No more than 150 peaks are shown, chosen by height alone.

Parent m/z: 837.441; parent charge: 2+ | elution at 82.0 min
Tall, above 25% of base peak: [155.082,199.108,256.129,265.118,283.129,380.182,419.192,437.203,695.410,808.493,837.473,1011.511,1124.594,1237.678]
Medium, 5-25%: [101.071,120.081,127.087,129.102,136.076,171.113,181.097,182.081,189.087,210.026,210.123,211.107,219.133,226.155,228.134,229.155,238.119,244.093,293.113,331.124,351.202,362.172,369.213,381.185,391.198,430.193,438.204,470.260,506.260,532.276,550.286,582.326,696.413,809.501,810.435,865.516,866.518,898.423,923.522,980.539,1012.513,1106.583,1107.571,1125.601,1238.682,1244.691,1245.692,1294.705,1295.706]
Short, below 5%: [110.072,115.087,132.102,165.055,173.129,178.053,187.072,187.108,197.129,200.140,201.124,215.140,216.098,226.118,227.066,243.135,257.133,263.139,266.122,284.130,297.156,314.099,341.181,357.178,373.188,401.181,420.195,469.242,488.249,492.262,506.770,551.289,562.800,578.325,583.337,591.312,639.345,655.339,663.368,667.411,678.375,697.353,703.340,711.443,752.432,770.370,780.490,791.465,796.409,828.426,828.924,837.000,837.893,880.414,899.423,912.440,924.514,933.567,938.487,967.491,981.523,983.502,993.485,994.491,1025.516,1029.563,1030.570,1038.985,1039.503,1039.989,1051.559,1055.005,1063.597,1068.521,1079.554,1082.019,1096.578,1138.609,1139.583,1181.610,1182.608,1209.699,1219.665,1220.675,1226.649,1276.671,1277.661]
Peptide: VSQDPKDQLLLGPTY - high, 99%
Modifications: none; Formula: C75H120N18O25; Intensity explained: 68%; Bonds covered: 11 of 14; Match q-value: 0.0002; Source protein: Trifunctional enzyme subunit beta, mitochondrial (HADHB, P55084); Location: 343-357; Neutral mass: 1672.867 Da; Residues the ladder does not order: V1-S2, Q3-D4, P5-K6
Explained peaks: 380.182 y3, 437.203 y4, 256.129 internal GPT, 199.108 internal PT, 265.118 y2-18, 1237.678 b11, 419.192 y4-18, 1124.594 b10, 283.129 y2, 695.410 internal PKDQLL, 155.082 internal GP, 1011.511 b9, 171.113 internal LG, 1294.705 b12, 550.286 y5, 1238.682 b11 13C, 136.076 Y immonium, 430.193 b4, 127.087 internal GP-28, 244.093 internal QD, 362.172 y3-18, 1295.706 b12 13C, 331.124 internal SQD, 582.326 internal PKDQL, 1125.601 b10 13C, 182.081 y1, 238.119 internal GPT-18, 1012.513 b9 13C, 1244.691 y11, 101.071 Q immonium, 381.185 y3 13C, 438.204 y4 13C, 696.413 internal PKDQLL 13C, 898.423 b8, 532.276 y5-18, 181.097 internal PT-18, 369.213 internal LGPT, 226.155 internal PK, 1107.571 b10-17, 470.260 internal DQLL, 506.260 b9^2, 1245.692 y11 13C, 1106.583 b10-18, 216.098 internal SQ, 770.370 b7, 420.195 y4-18 13C, 297.156 b3-18, 1219.665 b11-18, 357.178 internal DQL, 1220.675 b11-18 13C, 562.800 b10^2, 266.122 y2-18 13C, 663.368 y6, 994.491 b9-17, 655.339 b6, 341.181 internal DPK, 257.133 internal GPT 13C, 284.130 y2 13C, 187.108 b2, 639.345 b12-17^2, 880.414 b8-18, 551.289 y5 13C, 899.423 b8 13C, 469.242 internal QDPK

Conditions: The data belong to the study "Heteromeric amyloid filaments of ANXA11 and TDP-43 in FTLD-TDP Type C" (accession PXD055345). Derived from Homo sapiens. Sample details: material: prefrontal cortex, sarkosyl-insoluble filament extract; clinical group: FTLD-TDP type C; extract: sarkosyl-insoluble, chymotrypsin digest; fraction: 3. The protein sample was treated with chymotrypsin for digestion. For these measurements the instrument was Q Exactive Plus and fragmentation was done by HCD.